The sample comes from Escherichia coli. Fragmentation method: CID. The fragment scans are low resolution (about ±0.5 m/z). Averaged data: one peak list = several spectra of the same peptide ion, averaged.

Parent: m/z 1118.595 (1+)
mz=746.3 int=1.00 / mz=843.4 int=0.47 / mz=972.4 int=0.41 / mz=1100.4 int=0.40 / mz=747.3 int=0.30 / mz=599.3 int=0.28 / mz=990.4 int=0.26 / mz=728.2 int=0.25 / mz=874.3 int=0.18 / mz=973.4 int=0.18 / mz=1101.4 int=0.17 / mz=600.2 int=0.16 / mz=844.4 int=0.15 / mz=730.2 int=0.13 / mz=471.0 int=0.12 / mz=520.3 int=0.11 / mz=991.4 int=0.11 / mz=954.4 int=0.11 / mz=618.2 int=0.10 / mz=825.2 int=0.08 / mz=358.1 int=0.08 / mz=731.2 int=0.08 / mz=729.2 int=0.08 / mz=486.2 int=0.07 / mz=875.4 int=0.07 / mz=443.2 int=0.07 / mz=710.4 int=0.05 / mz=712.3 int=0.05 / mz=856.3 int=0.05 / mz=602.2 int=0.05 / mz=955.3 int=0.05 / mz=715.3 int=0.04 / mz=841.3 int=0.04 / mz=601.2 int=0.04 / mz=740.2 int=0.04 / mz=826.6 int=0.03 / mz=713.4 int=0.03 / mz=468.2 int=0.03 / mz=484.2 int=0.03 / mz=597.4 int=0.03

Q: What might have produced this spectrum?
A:
- MLKPEMIEK (prob. 0.99)

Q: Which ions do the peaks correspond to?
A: y4 520.3, b5 599.3, b6-H2O 712.3, b6-H2O 13C 713.4, y6-H2O 728.2, y6-H2O 13C 729.2, b6 730.2, b6 13C 731.2, y6 746.3, y6 13C 747.3, b7 843.4, b7 13C 844.4, y7 874.3, y7 13C 875.4, b8-H2O 954.4, b8-H2O 13C 955.3, b8 972.4, b8 13C 973.4, precursor-H2O 1100.4

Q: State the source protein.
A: Bacterial non-heme ferritin (ftnA, P0A998), residues 1 to 9.

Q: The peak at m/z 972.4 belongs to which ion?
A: The signal at m/z 972.4 corresponds to b8, namely the first 8 residues (MLKPEMIE), charge 1+.

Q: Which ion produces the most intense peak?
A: Peak m/z 746.3 -> y6: the last 6 residues (PEMIEK), charge 1+.